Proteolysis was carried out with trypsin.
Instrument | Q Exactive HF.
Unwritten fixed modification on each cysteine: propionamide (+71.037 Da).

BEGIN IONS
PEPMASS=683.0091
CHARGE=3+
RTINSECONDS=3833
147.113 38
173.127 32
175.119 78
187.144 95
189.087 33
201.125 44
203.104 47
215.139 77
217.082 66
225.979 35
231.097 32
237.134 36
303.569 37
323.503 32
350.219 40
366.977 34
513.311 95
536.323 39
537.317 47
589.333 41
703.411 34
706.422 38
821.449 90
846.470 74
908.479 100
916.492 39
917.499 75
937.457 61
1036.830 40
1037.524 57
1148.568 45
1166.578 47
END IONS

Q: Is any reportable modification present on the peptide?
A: Reportable modification: yes; deamidation on N12.

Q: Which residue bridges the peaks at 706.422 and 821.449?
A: For a gap of 115.027, the match is asparagine (N) with deamidation, with residue mass 115.027.

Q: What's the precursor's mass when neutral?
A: 2046.005 Da. Working: subtract the proton mass 1.00728 from the m/z, then multiply by 3.

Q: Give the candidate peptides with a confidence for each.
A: VHIQSSQTEESN(+0.98)GLFTLR (prob. 99%)

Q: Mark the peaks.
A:
mz,ion
175.12,y1
237.13,b2
350.22,b3
536.32,y4
706.42,y6
821.45,y7
908.48,y8
1037.52,y9
1148.57,y10-H2O
1166.58,y10

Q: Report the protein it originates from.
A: Cell surface glycoprotein MUC18 (MCAM, E1BHQ9), residues 187 to 204.